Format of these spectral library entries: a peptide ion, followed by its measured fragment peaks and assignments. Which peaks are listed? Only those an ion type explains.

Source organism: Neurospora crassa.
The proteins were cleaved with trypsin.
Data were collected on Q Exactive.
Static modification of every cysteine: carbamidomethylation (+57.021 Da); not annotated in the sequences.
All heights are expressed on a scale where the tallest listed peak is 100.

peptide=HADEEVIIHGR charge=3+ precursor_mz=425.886
681.287,26 b6 | 595.371,23 y5 | 582.214,37 b5 | 482.286,45 y4 | 453.173,16 b4 |
369.199,50 y3 | 352.172,13 y3-NH3 | 324.131,19 b3 | 306.119,13 b3-H2O | 232.141,20 y2 |
209.104,28 b2 | 185.105,19 y3++ | 181.109,11 a2 | 175.120,95 y1 | 158.093,16 y1-NH3 |
112.087,14 imm. R-NH3 | 110.072,100 imm. H | 102.056,28 imm. E
Est. probability: 0.99

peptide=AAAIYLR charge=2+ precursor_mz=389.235
706.430,14 y6 | 635.389,78 y5 | 618.368,2 y5-NH3 | 564.351,47 y4 | 547.329,2 y4-NH3 |
451.268,82 y3 | 434.242,15 y3-NH3 | 348.194,11 internal-AIY | 288.204,16 y2 | 282.679,2 y4++ |
277.155,19 internal-IY | 271.177,22 y2-NH3 | 249.160,26 internal-IY-CO | 214.119,19 b3 | 185.129,8 internal-AI |
175.120,65 y1 | 158.093,10 y1-NH3 | 157.134,49 internal-AI-CO | 143.082,79 b2 | 136.076,33 imm. Y |
115.087,100 a2 | 112.087,2 imm. R-NH3
Est. probability: 0.99